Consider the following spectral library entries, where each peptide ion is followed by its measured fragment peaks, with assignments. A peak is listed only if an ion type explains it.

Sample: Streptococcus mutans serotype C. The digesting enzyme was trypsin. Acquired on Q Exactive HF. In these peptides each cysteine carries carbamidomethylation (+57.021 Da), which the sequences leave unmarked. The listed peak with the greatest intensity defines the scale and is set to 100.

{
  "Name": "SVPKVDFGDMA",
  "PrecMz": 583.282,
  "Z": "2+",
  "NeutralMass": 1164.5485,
  "masses": [979.454, 961.435, 945.466, 644.338, 626.345, 587.319, 511.324, 490.233, 440.250, 435.150, 325.223, 320.122, 221.095, 187.107, 159.113, 120.081, 104.053, 90.056, 84.081],
  "heights": [24, 4, 21, 7, 3, 10, 5, 3, 13, 3, 10, 3, 17, 18, 100, 14, 67, 6, 10],
  "ion": ["y9", "y9-H2O", "b9", "int. PKVDFG", "b6", "int. PKVDF", "b5", "y9^2+", "int. PKVD", "int. DFGD", "int. VPK", "int. DFG", "y2", "b2", "a2", "imm(F)", "imm(M)", "y1", "imm(K-NH3)"]
}
Confidence: 0.99